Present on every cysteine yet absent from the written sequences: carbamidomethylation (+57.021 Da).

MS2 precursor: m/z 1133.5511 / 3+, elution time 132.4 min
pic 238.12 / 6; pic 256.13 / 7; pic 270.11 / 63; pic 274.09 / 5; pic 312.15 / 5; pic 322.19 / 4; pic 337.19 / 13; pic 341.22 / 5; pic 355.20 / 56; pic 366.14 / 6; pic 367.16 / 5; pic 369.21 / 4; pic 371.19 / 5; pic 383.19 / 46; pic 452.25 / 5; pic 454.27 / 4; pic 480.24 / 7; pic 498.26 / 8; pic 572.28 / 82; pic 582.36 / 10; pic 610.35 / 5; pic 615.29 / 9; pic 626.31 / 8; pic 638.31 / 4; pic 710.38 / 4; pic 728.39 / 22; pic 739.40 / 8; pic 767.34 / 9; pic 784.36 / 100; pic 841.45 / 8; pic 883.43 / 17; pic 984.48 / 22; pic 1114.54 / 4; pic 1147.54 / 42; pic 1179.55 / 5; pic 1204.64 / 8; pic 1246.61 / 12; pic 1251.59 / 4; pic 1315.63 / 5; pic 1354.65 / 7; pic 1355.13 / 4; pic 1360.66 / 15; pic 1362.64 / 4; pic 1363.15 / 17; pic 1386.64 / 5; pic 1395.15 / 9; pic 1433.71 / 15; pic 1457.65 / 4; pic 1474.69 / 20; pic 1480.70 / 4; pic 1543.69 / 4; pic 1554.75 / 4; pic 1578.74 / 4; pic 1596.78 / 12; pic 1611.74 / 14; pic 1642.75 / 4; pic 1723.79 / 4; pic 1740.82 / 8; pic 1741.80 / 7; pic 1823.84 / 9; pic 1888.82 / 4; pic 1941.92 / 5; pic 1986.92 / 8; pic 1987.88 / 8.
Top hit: KVPDGLPSALEQLYM[Oxidation]EHNNVYTVPDSYFR
Confidence: fairly high
Precursor error: +0.8 ppm | Explained intensity: 70% | Bond coverage: 11 of 28 | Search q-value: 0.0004 | Neutral mass: 3397.631 Da | Stretches of unproven order: K1-L6, P7-E16, P24-D25, S26-Y27, F28-R29
Assignments:
pic 238.12 / 6 internal PSA-H2O; pic 256.13 / 7 internal PSA; pic 270.11 / 63 internal PDG; pic 274.09 / 5 n/a; pic 312.15 / 5 internal VPD; pic 322.19 / 4 y2; pic 337.19 / 13 n/a; pic 341.22 / 5 n/a; pic 355.20 / 56 internal GLPS; pic 366.14 / 6 n/a; pic 367.16 / 5 n/a; pic 369.21 / 4 internal LPSA; pic 371.19 / 5 internal LEQ; pic 383.19 / 46 internal PDGL; pic 452.25 / 5 n/a; pic 454.27 / 4 n/a; pic 480.24 / 7 b5-NH3; pic 498.26 / 8 n/a; pic 572.28 / 82 y4; pic 582.36 / 10 n/a; pic 610.35 / 5 n/a; pic 615.29 / 9 y10-NH3++; pic 626.31 / 8 internal PSALEQ; pic 638.31 / 4 n/a; pic 710.38 / 4 n/a; pic 728.39 / 22 n/a; pic 739.40 / 8 n/a; pic 767.34 / 9 y6-NH3; pic 784.36 / 100 y6; pic 841.45 / 8 n/a; pic 883.43 / 17 y7; pic 984.48 / 22 y8; pic 1114.54 / 4 n/a; pic 1147.54 / 42 y9; pic 1179.55 / 5 n/a; pic 1204.64 / 8 n/a; pic 1246.61 / 12 y10; pic 1251.59 / 4 n/a; pic 1315.63 / 5 n/a; pic 1354.65 / 7 n/a; pic 1355.13 / 4 n/a; pic 1360.66 / 15 y11; pic 1362.64 / 4 n/a; pic 1363.15 / 17 y23-CH4SO++; pic 1386.64 / 5 y23-NH3++; pic 1395.15 / 9 y23++; pic 1433.71 / 15 n/a; pic 1457.65 / 4 n/a; pic 1474.69 / 20 y12; pic 1480.70 / 4 n/a; pic 1543.69 / 4 n/a; pic 1554.75 / 4 n/a; pic 1578.74 / 4 n/a; pic 1596.78 / 12 n/a; pic 1611.74 / 14 y13; pic 1642.75 / 4 n/a; pic 1723.79 / 4 n/a; pic 1740.82 / 8 n/a; pic 1741.80 / 7 n/a; pic 1823.84 / 9 y15-CH4SO; pic 1888.82 / 4 n/a; pic 1941.92 / 5 n/a; pic 1986.92 / 8 n/a; pic 1987.88 / 8 n/a.

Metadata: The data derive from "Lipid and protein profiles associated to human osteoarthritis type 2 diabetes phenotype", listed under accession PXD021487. Material from Homo sapiens was analysed. Human articular cartilage from osteoarthritis patients with or without type 2 diabetes was profiled to find protein (and lipid) differences linked to the metabolic osteoarthritis/diabetes phenotype. The proteomic part uses label-free shotgun LC-MS/MS of cartilage digests. Sample details: material: cartilage tissue; clinical group: osteoarthritis; extract: tryptic peptide digest. Digest: trypsin. MS2 spectra: HCD, acquired on Q Exactive.